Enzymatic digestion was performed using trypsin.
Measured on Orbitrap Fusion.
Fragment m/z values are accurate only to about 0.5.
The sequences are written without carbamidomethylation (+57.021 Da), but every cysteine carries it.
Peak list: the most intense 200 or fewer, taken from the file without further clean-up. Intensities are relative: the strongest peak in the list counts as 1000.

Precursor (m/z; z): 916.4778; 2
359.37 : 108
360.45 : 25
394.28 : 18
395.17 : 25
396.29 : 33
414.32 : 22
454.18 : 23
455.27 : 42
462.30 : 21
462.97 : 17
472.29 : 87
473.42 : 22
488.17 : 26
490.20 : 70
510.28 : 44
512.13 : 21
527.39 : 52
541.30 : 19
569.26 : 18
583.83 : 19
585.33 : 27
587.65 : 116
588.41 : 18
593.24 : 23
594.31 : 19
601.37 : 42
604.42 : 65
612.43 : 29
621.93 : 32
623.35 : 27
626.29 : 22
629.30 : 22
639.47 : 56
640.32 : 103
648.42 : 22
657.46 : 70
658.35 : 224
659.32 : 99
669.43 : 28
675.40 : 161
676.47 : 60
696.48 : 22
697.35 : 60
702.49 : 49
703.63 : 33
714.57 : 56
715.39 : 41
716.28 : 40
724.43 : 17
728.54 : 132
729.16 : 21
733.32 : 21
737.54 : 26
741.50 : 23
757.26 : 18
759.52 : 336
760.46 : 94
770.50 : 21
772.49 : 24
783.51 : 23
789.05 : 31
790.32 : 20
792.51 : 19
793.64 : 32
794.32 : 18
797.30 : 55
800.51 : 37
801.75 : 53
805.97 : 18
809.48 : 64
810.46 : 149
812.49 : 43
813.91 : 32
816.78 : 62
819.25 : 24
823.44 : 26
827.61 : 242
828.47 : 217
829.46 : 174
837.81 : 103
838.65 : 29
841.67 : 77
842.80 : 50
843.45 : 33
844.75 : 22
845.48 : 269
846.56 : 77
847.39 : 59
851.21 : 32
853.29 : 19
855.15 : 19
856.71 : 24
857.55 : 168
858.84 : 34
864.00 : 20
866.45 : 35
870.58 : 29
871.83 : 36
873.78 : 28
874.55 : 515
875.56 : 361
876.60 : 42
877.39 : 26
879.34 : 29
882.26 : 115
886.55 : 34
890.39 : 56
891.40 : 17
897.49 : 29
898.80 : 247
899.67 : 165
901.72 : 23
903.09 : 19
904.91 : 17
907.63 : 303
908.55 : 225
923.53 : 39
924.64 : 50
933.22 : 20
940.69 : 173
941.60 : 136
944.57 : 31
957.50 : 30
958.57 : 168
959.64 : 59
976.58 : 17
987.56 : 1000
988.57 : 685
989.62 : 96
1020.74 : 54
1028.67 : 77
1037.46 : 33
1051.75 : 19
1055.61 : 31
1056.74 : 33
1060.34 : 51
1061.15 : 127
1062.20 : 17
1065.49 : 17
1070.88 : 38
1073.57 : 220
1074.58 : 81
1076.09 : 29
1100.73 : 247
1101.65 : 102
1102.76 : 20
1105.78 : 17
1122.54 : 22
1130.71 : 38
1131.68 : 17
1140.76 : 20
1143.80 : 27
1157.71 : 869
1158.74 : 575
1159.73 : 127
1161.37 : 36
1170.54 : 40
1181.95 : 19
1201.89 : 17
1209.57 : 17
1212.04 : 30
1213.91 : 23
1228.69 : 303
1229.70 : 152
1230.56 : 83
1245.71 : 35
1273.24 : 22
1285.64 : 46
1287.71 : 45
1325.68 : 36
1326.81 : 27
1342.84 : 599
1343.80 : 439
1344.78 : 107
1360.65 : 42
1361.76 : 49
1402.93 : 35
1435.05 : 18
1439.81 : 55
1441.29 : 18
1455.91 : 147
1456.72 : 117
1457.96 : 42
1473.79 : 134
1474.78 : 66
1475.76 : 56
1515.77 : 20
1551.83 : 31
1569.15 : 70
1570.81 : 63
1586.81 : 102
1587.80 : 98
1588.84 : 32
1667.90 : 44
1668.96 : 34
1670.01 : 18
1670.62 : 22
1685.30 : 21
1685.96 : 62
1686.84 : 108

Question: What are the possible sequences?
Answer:
1. GTSMINAGILDGDDIIVK - confident, 99%

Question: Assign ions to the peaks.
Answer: 359.37 (y3), 360.45 (y3 13C), 462.30 (a5), 472.29 (b5-H2O), 473.42 (b5-H2O 13C), 490.20 (b5), 604.42 (b6), 657.46 (b7-H2O), 658.35 (b7-NH3), 659.32 (b7-NH3 13C), 675.40 (b7), 676.47 (b7 13C), 702.49 (y6), 728.54 (y14++), 741.50 (y7-H2O), 759.52 (y7), 760.46 (y7 13C), 837.81 (y16++), 845.48 (b9), 846.56 (b9 13C), 857.55 (y8-NH3), 874.55 (y8), 875.56 (y8 13C), 907.63 (precursor-H2O++), 958.57 (b10), 959.64 (b10 13C), 987.56 (y9), 988.57 (y9 13C), 1055.61 (b11-H2O), 1073.57 (b11), 1074.58 (b11 13C), 1100.73 (y10), 1101.65 (y10 13C), 1130.71 (b12), 1131.68 (b12 13C), 1157.71 (y11), 1158.74 (y11 13C), 1228.69 (y12), 1229.70 (y12 13C), 1245.71 (b13), 1342.84 (y13), 1343.80 (y13 13C), 1360.65 (b14), 1455.91 (y14), 1473.79 (b15), 1474.78 (b15 13C), 1586.81 (b16 or y15), 1667.90 (b17-H2O), 1685.96 (b17)

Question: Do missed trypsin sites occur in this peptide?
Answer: The peptide contains none.

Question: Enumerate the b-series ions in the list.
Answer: b5, b6, b7, b9, b10, b11, b12, b13, b14, b15 and b17.

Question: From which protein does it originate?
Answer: LexA repressor (lexA, A0AAC9QWZ5), residues 131 to 148; it is shared, with other genes numbering 1.

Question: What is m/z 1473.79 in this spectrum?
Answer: m/z 1473.79: b15, the first 15 residues (GTSMINAGILDGDDI), charge 1+.